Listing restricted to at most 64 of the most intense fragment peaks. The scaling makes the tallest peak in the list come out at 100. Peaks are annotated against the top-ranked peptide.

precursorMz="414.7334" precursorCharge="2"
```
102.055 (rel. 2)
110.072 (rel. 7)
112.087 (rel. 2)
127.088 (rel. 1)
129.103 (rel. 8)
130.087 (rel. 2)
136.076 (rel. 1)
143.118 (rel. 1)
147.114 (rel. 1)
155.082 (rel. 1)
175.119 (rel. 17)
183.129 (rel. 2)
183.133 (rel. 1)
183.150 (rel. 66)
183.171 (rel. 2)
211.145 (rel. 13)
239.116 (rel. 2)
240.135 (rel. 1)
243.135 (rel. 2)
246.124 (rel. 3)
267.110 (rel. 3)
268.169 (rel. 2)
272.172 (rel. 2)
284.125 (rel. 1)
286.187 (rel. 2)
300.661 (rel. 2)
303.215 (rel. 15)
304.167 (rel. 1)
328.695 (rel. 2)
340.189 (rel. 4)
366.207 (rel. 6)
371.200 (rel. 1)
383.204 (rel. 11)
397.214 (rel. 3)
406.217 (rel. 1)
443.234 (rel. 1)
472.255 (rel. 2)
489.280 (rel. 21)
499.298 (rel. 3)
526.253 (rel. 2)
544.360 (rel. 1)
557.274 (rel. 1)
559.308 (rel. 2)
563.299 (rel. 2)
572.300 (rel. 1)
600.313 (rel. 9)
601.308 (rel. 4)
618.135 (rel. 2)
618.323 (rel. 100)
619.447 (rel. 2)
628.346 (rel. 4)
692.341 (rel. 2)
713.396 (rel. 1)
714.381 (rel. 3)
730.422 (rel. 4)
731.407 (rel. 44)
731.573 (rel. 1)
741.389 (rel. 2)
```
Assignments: 102.055 = imm E, 112.087 = imm R-NH3, 175.119 = y1+, 183.150 = a2+, 211.145 = b2+, 243.135 = IE internal, 286.187 = y2-NH3+, 300.661 = y5-H2O++, 303.215 = y2+, 340.189 = b3+, 366.207 = y6++, 397.214 = b4+, 406.217 = precursor-NH3++, 472.255 = y4-NH3+, 489.280 = y4+, 526.253 = b5+, 600.313 = y5-H2O+, 618.323 = y5+, 713.396 = y6-H2O+, 714.381 = y6-NH3+, 731.407 = y6+
Top candidate: PIEGEKR
Confidence: 99%
Molecular formula: C35H61N11O12; Monoisotopic mass: 827.4501 Da; Bond coverage: 6 of 6

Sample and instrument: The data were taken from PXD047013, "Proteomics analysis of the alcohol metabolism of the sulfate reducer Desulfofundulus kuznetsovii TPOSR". The origin of the sample is Desulfofundulus sp. TPOSR. Sample conditions: strain: TPOSR (DSM 110707); genome: GCF_011393055.1; material: cells; treatment: lactate (20 mM) as electron donor; time: mid-exponential phase. Protease for the digest: trypsin. Measured on Orbitrap Exploris 480 (HCD).